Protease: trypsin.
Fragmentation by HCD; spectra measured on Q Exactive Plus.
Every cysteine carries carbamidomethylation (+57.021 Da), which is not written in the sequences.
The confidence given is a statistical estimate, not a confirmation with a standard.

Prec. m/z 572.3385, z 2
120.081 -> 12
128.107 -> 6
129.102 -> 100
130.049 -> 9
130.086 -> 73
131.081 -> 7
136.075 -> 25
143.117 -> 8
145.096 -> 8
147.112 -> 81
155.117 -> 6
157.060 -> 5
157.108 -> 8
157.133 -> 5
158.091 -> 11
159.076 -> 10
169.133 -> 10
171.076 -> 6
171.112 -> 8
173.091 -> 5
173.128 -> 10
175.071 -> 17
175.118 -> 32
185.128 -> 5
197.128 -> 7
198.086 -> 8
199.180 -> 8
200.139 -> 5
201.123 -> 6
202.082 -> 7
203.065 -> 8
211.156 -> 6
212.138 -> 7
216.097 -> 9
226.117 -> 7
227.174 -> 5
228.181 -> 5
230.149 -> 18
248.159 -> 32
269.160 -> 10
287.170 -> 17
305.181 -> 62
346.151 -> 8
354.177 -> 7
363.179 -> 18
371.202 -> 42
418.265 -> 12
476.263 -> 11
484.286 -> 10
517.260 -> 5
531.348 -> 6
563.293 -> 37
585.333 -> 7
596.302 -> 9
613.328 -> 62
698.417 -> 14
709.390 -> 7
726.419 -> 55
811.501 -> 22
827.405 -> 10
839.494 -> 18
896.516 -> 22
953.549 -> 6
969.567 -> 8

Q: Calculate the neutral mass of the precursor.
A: 1142.662 Da = 2 × (m/z − 1.00728).

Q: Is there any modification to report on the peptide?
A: No, there is none to report.

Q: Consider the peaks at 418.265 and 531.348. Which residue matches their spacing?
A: Difference 113.083, in line with leucine or isoleucine (L/I) (residue mass 113.084).

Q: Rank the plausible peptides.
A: RVDIELIGTK (very strong, 99%)

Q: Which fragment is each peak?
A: y_1-H2O at 129.102, y_1 at 147.112, y_1-NH3 at 130.086, b_5 at 613.328, y_3 at 305.181, b_3 at 371.202, y_2 at 248.159, a_7 at 811.501, b_8 at 896.516, b_7 at 839.494, y_2-H2O at 230.149, y_3-H2O at 287.170, y_4 at 418.265, b_4 at 484.286, internal-GT at 159.076, b_5-NH3 at 596.302, internal-IG at 171.112, internal-LI-CO at 199.180, internal-IG-CO at 143.117, b_3-NH3 at 354.177, b_6-NH3 at 709.390, a_5 at 585.333, internal-GT-CO at 131.081, y_5 at 531.348, a_2 at 228.181, internal-LI at 227.174

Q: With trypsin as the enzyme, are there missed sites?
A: The missed-cleavage count is 1, with no cut after R1.

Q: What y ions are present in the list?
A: y1, y2, y3, y4 and y5.